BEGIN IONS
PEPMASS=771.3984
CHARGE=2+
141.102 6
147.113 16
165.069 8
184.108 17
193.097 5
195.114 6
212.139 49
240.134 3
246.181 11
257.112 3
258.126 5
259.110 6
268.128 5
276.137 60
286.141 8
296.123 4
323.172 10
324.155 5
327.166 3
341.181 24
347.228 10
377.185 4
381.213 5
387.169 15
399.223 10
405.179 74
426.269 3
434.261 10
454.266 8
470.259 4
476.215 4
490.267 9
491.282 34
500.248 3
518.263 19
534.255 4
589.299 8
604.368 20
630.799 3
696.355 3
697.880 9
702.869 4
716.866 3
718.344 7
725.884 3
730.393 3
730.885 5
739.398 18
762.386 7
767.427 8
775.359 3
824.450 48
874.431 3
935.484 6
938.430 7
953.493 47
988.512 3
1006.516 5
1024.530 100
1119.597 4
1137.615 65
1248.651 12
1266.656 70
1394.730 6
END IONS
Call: M(ox)KEIAEGYLGSTVK
Confidence: high, 99%
Molecular formula: C67H112N16O23S
Monoisotopic mass: 1540.7807 Da
Error: +1.0 ppm
Cleavages seen: 13 of 13
Peak identities: y1 = 147.113; y2 = 246.181; y3 = 347.228; y4 = 434.261; y5 = 491.282; y6 = 604.368; y7 = 767.427; y8 = 824.450; y9 = 953.493; y10 = 1024.530; y11 = 1137.615; y12 = 1266.656; y13++ = 697.880; b2 = 276.137; b3 = 405.179; b4 = 518.263; b5 = 589.299; b6 = 718.344; b7 = 775.359; b8 = 938.430; y9-H2O = 935.484; y10-H2O = 1006.516; y11-H2O = 1119.597; y12-H2O = 1248.651; b2-CH4SO = 212.139; b2-H2O = 258.126; b2-NH3 = 259.110; b3-CH4SO = 341.181; b3-H2O = 387.169; b4-CH4SO = 454.266; b4-H2O = 500.248; b8-CH4SO = 874.431; a3 = 377.185; a4 = 490.267; prec-CH4SO++ = 739.398; prec-H2O++ = 762.386

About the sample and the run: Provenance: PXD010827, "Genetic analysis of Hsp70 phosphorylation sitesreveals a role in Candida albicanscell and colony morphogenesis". Sample from Candida albicans. Recorded for this sample: strain: KC807; material: cells; genotype: heptahistidine-tagged SSA1; time: 3 h; extract: His-tag pulldown of Ssa1, gel band 70-85 kDa, trypsin digest. The data come from Q Exactive.